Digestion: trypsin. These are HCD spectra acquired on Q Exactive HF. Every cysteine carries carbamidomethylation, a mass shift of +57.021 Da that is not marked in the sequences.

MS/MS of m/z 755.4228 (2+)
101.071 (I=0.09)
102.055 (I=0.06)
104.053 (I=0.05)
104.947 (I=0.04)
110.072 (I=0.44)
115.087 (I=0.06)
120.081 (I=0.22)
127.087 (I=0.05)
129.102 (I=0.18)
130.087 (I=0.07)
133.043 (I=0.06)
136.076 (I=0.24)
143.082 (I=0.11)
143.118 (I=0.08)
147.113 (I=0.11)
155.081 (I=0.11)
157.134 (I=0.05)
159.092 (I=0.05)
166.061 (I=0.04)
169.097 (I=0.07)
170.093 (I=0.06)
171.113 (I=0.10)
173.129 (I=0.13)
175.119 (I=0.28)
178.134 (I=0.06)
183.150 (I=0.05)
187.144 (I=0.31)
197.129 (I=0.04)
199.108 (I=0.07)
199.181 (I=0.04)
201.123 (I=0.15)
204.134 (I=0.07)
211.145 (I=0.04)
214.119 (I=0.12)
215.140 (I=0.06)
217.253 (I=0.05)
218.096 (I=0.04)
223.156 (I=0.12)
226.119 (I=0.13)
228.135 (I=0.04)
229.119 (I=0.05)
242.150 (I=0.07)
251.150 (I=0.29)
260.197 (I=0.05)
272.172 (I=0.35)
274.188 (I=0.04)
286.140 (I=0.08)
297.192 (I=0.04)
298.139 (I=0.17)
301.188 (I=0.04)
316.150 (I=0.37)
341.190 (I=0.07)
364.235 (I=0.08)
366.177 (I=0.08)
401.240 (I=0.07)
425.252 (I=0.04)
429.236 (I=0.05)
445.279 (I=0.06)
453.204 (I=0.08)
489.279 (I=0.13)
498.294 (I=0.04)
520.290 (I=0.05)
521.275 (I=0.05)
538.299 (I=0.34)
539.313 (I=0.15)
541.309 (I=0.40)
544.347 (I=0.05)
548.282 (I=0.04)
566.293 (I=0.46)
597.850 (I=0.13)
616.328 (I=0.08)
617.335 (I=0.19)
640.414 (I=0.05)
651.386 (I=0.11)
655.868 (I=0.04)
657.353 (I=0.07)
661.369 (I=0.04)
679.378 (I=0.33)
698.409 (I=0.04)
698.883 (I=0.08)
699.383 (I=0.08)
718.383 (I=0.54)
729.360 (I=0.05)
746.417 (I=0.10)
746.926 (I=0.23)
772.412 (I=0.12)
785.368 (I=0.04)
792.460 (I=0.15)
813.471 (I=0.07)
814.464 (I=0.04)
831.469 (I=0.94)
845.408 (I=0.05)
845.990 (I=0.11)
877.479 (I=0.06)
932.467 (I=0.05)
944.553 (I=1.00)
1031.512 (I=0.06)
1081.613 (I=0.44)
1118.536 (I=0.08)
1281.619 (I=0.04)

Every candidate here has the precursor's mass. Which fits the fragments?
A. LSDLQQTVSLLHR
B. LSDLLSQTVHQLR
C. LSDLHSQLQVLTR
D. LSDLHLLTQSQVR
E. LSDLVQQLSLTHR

Option D. b and y ions with a match: 8 for A, 8 for B, 10 for C, 17 for D and 8 for E.

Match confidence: very strong, 99%
Interpreted peaks:
944.553,y8
831.469,y7
718.383,y6
566.293,b5
110.072,immonium H
1081.613,y9
541.309,y9²⁺
316.150,b3
538.299,a5
679.378,b6
187.144,internal LT-CO
251.150,internal LH
175.119,y1
617.335,y5
298.139,b3-H2O
201.123,b2
792.460,b7
597.850,y10²⁺
489.279,y4
173.129,a2
223.156,internal LH-CO
651.386,a6
746.417,precursor-H2O²⁺
101.071,immonium Q
364.235,internal LHL
699.383,y12²⁺ 13C
698.883,y12²⁺
366.177,internal DLH
401.240,a4
215.140,internal LT
229.119,internal DL
429.236,b4
228.135,internal QV
197.129,internal LT-H2O
274.188,y2
661.369,b6-H2O
548.282,b5-H2O